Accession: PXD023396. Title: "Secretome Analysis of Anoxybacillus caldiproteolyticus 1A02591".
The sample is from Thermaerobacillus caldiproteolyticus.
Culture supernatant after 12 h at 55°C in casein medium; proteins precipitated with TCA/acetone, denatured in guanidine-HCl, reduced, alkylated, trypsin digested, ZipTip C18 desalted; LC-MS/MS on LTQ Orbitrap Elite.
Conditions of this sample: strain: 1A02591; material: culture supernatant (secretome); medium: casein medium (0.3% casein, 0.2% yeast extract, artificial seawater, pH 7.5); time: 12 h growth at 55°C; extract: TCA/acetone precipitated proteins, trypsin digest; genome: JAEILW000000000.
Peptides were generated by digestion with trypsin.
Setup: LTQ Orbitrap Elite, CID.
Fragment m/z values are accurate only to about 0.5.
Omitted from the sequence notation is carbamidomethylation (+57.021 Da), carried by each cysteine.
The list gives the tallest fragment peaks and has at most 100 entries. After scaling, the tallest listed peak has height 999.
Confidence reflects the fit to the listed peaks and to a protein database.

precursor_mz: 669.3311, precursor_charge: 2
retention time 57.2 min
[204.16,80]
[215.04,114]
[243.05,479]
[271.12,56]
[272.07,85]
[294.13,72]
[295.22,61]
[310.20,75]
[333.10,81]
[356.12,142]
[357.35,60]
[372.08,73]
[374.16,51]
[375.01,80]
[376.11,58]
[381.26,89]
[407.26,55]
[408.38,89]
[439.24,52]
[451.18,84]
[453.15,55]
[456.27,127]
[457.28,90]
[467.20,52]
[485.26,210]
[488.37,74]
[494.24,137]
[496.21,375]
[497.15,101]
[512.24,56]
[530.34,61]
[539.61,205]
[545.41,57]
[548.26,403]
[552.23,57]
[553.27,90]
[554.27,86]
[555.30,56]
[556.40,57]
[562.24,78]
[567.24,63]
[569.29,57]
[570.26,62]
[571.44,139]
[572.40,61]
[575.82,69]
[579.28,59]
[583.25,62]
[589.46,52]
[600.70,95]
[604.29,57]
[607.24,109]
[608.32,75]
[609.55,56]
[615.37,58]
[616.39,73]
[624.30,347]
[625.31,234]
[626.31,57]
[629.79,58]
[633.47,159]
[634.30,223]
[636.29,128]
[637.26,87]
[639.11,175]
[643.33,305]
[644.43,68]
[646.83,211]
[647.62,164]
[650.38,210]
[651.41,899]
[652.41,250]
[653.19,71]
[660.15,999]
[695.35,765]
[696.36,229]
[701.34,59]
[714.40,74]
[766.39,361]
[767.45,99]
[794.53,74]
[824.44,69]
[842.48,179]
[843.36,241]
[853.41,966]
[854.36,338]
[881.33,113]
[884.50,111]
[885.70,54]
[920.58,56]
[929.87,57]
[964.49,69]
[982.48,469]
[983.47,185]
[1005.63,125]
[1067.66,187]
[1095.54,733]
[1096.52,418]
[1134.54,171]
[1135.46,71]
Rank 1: LELESAAQYEGK (confidence 0.99)
Modified residues: none
Calculated monoisotopic mass: 1336.6511 Da
Precursor mass error: -2.5 ppm
Explained intensity: 55%
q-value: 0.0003
Source protein: Ferredoxin--NADP reductase (HNR31_002408, A0A7W0BZ34)
Species: Thermaerobacillus caldiproteolyticus
Measured neutral mass: 1336.648 Da
Order not fixed by the main ion series: L1-E2, G11-K12
Explained peaks:
* 204.16 = y2
* 215.04 = a2
* 243.05 = b2
* 333.10 = y3
* 356.12 = b3
* 467.20 = b4-H2O
* 485.26 = b4
* 496.21 = y4
* 497.15 = y4 iso1
* 548.26 = y10 2+
* 607.24 = y5-NH3
* 615.37 = a6
* 624.30 = y5
* 643.33 = b6
* 644.43 = b6 iso1
* 660.15 = precursor-H2O 2+
* 695.35 = y6
* 714.40 = b7
* 766.39 = y7
* 767.45 = y7 iso1
* 824.44 = b8-H2O
* 842.48 = b8
* 853.41 = y8
* 854.36 = y8 iso1
* 964.49 = y9-H2O
* 982.48 = y9
* 983.47 = y9 iso1
* 1005.63 = b9
* 1095.54 = y10
* 1096.52 = y10 iso1
* 1134.54 = b10
* 1135.46 = b10 iso1